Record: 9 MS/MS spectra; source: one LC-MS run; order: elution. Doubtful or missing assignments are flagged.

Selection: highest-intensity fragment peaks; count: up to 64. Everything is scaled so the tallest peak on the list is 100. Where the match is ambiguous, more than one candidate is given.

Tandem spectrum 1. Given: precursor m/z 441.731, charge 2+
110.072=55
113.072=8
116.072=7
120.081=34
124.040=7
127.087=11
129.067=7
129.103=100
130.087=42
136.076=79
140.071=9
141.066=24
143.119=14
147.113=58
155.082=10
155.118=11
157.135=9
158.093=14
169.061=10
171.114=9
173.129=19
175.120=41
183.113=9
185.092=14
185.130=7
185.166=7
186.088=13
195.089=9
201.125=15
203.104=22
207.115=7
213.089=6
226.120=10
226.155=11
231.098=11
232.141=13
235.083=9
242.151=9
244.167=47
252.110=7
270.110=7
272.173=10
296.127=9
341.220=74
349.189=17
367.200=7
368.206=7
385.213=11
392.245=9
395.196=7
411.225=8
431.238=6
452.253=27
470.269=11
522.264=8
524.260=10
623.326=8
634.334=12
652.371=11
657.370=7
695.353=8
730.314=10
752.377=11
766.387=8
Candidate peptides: {"ETT[-18.0106]VEPPK": 0.85}
Identified fragments: {"y1-H2O": 129.10, "y1-NH3": 130.09, "y1": 147.11, "a2": 203.10, "b2-H2O": 213.09, "y2-H2O": 226.16, "b2": 231.10, "y2": 244.17, "b3-H2O": 296.13, "y3": 341.22, "y7-H2O++": 368.21, "b4-H2O": 395.20, "y4-H2O": 452.25, "y6": 652.37}

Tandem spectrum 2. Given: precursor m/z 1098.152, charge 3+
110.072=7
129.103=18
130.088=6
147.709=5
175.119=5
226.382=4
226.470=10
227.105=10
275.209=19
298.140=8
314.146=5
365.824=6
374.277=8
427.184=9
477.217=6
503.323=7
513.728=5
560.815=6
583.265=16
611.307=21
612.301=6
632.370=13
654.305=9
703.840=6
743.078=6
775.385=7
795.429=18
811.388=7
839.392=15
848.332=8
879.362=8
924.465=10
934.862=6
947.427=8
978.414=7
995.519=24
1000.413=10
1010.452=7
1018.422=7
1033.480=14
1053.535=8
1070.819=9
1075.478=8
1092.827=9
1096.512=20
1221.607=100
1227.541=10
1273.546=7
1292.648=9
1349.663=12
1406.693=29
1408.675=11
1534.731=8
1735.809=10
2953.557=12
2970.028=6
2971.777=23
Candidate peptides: {"IGQHM[+15.9949]AGGAGGASEGGSDGGSQGGAPEAEYEEVKK with an M+1 precursor": 0.90, "IGQH[+15.9949]MAGGAGGASEGGSDGGSQGGAPEAEYEEVKK with an M+1 precursor": 0.10}
The doubt is over which residue is modified.
Identified fragments (best match): {"immonium H": 110.07, "y1-H2O": 129.10, "y1-NH3": 130.09, "int. PE": 227.11, "y2": 275.21, "int. APE": 298.14, "int. QGGA": 314.15, "y3": 374.28, "int. PEAE": 427.18, "b11++": 477.22, "y4": 503.32, "b5": 583.27, "y10++": 611.31, "y5": 632.37, "b6": 654.31, "y13++": 703.84, "b9-CH4SO": 775.39, "y6": 795.43, "y15++": 811.39, "b9": 839.39, "b21++": 879.36, "y7": 924.47, "b22-NH3++": 934.86, "y8": 995.52, "b24++": 1000.41, "y10": 1221.61, "y11": 1292.65, "y12": 1349.66, "y13": 1406.69, "y14": 1534.73, "y17": 1735.81}

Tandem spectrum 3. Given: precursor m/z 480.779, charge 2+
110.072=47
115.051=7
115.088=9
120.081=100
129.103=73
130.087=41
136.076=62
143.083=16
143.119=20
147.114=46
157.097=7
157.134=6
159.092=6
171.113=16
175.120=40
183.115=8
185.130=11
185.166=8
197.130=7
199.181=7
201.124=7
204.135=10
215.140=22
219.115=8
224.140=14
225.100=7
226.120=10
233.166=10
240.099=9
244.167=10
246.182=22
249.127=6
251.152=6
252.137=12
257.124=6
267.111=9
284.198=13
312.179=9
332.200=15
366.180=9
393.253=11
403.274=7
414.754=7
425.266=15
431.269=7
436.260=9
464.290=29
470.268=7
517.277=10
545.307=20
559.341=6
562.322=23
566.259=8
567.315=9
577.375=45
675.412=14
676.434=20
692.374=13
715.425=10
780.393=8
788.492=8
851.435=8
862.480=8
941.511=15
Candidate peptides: {"GGST[-18.0106]VIAFVK": 0.50, "GGS[-18.0106]TVIAFVK": 0.35}
The doubt is over which residue is modified.
Identified fragments (best match): {"b2": 115.05, "immonium F": 120.08, "y1-H2O": 129.10, "y1-NH3": 130.09, "y1": 147.11, "y2": 246.18, "b4-H2O": 267.11, "int. VIA": 284.20, "int. IAF": 332.20, "b5-H2O": 366.18, "y3": 393.25, "y8-H2O++": 414.75, "int. VIAF": 431.27, "y4": 464.29, "y5": 577.38}

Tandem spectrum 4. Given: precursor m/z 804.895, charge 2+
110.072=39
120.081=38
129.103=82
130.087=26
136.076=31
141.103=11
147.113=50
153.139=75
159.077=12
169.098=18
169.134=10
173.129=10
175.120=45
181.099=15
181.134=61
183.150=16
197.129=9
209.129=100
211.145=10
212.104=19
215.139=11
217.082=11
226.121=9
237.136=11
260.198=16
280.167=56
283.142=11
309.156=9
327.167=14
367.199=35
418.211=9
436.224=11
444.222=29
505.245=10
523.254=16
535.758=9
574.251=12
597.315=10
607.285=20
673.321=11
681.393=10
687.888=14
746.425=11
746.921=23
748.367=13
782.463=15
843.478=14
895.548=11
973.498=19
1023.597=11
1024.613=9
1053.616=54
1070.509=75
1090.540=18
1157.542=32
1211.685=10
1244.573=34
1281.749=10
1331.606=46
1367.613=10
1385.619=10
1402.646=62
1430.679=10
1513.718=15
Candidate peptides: {"KLEYDFDTFTTTK": 0.40}
Identified fragments: {"immonium F": 120.08, "y1-H2O": 129.10, "y1-NH3": 130.09, "immonium Y": 136.08, "y1": 147.11, "y5": 597.32, "y11": 1367.61}

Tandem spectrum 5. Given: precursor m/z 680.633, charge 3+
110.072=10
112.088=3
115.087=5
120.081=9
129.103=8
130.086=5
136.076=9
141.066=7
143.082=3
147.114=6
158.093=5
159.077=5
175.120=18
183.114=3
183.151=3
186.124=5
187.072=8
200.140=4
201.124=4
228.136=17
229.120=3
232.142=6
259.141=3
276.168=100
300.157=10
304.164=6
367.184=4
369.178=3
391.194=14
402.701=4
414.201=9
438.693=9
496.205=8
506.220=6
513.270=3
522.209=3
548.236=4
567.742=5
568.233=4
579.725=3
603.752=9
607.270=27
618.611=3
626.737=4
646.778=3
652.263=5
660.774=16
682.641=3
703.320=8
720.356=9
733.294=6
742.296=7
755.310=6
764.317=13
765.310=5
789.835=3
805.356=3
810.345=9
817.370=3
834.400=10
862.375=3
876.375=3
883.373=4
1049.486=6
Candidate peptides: {"ADLNVPLDDSQNITDDTR with a calcium ion in place of two protons (+37.947 Da) (unlocalised)": 0.90}
Identified fragments: {"immonium R-NH3": 112.09, "y1-NH3": 158.09, "a2": 159.08, "y1": 175.12, "b2": 187.07, "int. LN-CO": 200.14, "int. DL-CO": 201.12, "int. LN": 228.14, "int. DL": 229.12, "y2-NH3": 259.14, "y2": 276.17, "b3": 300.16, "y3": 391.19, "b4": 414.20, "y4": 506.22, "b5": 513.27, "y5": 607.27, "y16+++": 618.61, "y6-NH3": 703.32, "y6": 720.36, "y13-H2O++": 755.31, "y13++": 764.32, "y7-NH3": 817.37, "y7": 834.40, "b8": 876.38, "y9": 1049.49}

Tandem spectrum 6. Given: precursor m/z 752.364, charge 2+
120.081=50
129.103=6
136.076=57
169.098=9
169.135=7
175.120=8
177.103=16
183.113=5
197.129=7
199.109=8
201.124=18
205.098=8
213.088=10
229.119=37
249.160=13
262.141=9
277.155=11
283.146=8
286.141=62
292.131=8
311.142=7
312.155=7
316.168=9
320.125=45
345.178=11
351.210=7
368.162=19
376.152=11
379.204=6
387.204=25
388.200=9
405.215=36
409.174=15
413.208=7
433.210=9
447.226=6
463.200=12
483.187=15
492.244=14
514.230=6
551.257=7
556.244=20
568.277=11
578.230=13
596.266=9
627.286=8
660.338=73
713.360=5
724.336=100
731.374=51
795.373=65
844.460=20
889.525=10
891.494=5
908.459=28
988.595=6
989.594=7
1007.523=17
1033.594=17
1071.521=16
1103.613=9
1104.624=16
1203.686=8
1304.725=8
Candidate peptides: no peptide assigned

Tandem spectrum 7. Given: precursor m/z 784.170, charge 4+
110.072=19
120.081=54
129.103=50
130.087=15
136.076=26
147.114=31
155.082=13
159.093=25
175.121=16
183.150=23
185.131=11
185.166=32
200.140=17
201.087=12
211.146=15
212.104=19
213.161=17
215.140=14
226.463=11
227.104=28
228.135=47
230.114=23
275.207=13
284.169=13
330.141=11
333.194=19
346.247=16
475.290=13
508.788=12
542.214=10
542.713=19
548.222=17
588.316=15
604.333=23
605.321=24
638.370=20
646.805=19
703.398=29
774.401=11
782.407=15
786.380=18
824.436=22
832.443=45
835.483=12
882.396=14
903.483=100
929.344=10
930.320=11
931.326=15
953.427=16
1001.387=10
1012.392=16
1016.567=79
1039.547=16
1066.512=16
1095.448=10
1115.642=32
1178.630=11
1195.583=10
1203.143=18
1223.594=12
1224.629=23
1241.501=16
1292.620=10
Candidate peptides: {"VLGTEDLPVFALQDDRIVEVVGEPASVHK with an M+1 precursor": 0.60}
Identified fragments: {"immonium H": 110.07, "immonium F": 120.08, "y1-H2O": 129.10, "y1-NH3": 130.09, "y1": 147.11, "a2": 185.17, "b2": 213.16, "y2": 284.17, "y6": 638.37, "y8": 824.44, "y22++": 1203.14}

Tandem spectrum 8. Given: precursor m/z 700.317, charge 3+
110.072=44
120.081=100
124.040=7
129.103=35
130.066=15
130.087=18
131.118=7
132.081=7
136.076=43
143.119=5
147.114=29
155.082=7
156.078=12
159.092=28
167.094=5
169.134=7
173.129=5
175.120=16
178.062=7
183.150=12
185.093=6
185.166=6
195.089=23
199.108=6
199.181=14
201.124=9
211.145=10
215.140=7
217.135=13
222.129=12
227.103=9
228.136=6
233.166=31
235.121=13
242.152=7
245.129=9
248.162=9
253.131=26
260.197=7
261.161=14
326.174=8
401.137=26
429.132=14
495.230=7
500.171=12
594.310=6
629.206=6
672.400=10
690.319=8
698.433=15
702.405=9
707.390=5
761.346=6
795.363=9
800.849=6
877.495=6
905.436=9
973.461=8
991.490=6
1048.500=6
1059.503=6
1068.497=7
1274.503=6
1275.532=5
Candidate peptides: {"GM[+15.9949]FGFFFAEGPVNNFSDAK with an M+1 precursor": 0.65}
Identified fragments: {"immonium F": 120.08, "y1-H2O": 129.10, "y1-NH3": 130.09, "y1": 147.11, "y3++": 167.09, "y2-NH3": 201.12, "y7": 795.36, "y9-H2O": 973.46, "y9": 991.49, "y10": 1048.50}

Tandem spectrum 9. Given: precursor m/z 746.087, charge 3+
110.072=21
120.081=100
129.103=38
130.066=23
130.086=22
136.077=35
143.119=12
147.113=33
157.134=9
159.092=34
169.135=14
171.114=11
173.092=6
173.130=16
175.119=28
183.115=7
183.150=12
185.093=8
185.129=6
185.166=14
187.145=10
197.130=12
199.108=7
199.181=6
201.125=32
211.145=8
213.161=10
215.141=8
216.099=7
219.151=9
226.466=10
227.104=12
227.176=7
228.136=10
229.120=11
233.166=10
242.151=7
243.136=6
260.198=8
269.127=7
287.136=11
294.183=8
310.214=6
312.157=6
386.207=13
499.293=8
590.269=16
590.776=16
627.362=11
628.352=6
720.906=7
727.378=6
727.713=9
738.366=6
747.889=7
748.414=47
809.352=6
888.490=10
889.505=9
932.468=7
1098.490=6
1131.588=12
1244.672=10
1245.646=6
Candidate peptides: {"ASQVILPSPVLNEGELESLLK": 0.99}
Identified fragments: {"y1-H2O": 129.10, "y1-NH3": 130.09, "y1": 147.11, "y3++": 187.15, "y2": 260.20, "b3-H2O": 269.13, "b3": 287.14, "b4": 386.21, "b5": 499.29, "y13++": 720.91, "y8": 888.49, "y10": 1131.59, "y11": 1244.67}

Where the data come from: enzyme=trypsin. Acquired with HCD fragmentation.